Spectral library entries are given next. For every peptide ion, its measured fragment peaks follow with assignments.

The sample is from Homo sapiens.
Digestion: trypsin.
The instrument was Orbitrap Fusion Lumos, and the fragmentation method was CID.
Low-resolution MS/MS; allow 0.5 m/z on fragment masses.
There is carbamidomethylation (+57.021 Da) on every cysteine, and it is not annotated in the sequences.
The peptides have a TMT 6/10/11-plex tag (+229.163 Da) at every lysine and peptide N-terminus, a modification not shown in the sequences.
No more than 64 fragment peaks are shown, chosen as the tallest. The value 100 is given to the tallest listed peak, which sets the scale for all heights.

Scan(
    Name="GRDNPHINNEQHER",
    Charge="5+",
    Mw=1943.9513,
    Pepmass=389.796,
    masses=[175.12, 221.27, 266.26, 276.49, 277.28, 279.76, 285.29, 288.32, 293.71, 303.00, 304.23, 318.31, 331.35, 332.33, 335.93, 336.88, 340.79, 341.62, 347.42, 349.93, 357.34, 358.49, 362.28, 363.03, 367.97, 369.07, 372.22, 375.54, 376.48, 377.68, 378.66, 380.76, 381.36, 383.06, 384.14, 385.31, 400.18, 404.49, 406.99, 411.08, 411.93, 416.79, 425.38, 438.08, 439.89, 441.28, 442.40, 443.70, 446.56, 448.15, 450.43, 453.77, 454.39, 455.36, 459.84, 463.87, 465.54, 502.42, 510.45, 511.90, 520.48, 567.49, 569.36, 624.54],
    heights=[9, 9, 7, 45, 7, 12, 7, 4, 57, 15, 19, 5, 5, 5, 5, 16, 11, 10, 27, 5, 12, 7, 9, 27, 5, 65, 12, 7, 10, 9, 29, 19, 21, 27, 11, 8, 4, 11, 18, 9, 5, 32, 11, 5, 27, 22, 6, 8, 6, 9, 19, 100, 57, 25, 70, 49, 15, 9, 8, 8, 22, 8, 5, 10],
    assignment=["y1", "", "", "", "", "b3 2+", "", "", "", "", "y2", "", "", "", "", "b4 2+", "", "", "", "", "", "", "", "", "", "", "", "", "", "", "", "", "", "", "", "", "", "", "", "", "", "b9 3+", "b2-H2O or y10 3+", "", "", "y3", "y3 iso1", "", "", "", "", "b6 2+", "", "", "b10 3+", "y7 2+", "", "", "b7 2+", "", "y8 2+", "b8 2+", "y4", "b9 2+"]
)
Assignment confidence: firm, 99%